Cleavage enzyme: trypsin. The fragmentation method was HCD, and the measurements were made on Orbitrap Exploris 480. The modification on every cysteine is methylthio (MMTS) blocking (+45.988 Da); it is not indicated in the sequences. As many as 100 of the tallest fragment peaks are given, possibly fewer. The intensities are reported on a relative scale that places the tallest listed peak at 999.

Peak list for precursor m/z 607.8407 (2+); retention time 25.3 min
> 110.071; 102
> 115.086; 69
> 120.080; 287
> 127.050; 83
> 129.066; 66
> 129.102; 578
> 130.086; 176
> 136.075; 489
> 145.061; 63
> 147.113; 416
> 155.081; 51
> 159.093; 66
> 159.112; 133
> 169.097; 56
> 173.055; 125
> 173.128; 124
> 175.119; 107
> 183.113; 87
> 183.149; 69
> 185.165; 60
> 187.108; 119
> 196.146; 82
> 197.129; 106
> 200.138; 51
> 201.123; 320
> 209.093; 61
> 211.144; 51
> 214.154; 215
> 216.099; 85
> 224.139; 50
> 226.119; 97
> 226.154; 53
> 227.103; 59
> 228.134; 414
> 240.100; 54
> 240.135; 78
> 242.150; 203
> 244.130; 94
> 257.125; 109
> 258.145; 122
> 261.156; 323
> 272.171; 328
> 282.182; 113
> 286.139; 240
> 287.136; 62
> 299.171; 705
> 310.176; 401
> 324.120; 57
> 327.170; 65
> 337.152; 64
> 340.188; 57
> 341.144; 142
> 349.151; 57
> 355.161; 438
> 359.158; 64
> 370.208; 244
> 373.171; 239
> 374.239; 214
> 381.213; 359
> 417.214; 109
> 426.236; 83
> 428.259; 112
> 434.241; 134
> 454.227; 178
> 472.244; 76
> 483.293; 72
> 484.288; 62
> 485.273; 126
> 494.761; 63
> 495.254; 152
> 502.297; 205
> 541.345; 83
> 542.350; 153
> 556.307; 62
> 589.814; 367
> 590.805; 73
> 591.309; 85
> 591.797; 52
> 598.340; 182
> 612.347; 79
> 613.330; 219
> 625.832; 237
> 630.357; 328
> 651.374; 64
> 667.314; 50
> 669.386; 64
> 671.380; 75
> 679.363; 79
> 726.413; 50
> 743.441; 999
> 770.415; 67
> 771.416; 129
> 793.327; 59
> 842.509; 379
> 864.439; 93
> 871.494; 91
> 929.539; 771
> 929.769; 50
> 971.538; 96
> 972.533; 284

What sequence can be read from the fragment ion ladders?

The uncharged mass of the precursor at m/z 607.8407 (2+) is 1213.667 Da.

y series, C-terminal end first, starting from the mass of water plus a proton (19.018):
y1 147.113: +128.095 = K
y2 261.156: +114.043 = N
y3 374.239: +113.083 = L/I
y4 502.297: +128.058 = Q
y5 630.357: +128.060 = Q
y6 743.441: +113.084 = L/I
y7 842.509: +99.068 = V
y8 929.539: +87.030 = S
Gap between the last y ion and the whole peptide (MH+): 285.14 = a gap, perhaps E + R, or V + W

Here is the b series, read from the N-terminus and starting from a proton (1.007):
b2 173.055: +172.048 = a gap, perhaps D + G
b3 286.139: +113.084 = L/I
b4 373.171: +87.032 = S
b5 472.244: +99.073 = V

Putting the steps together: [172.048]LSVLQQLNK. This is not a full sequence. Read L as L or I.

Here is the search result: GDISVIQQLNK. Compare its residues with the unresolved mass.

172.048 = GD (calculated 172.048)
Peptide mass: 1213.667 Da (calculated).

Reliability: secure
What each peak is: y6 743.441 | y8 929.539 | y1-H2O 129.102 | b4-H2O 355.161 | y1 147.113 | y7 842.509 | y5 630.357 | y2 261.156 | internal-IQQ 370.208 | b3 286.139 | b4 373.171 | y5-NH3 613.330 | y3 374.239 | y4 502.297 | b5-H2O 454.227 | y1-NH3 130.086 | y4-NH3 485.273 | b2 173.055 | a3 258.145 | y2-NH3 244.130 | b5 472.244 | internal-IQQL 483.293 | a2 145.061 | y4-H2O 484.288 | y6-NH3 726.413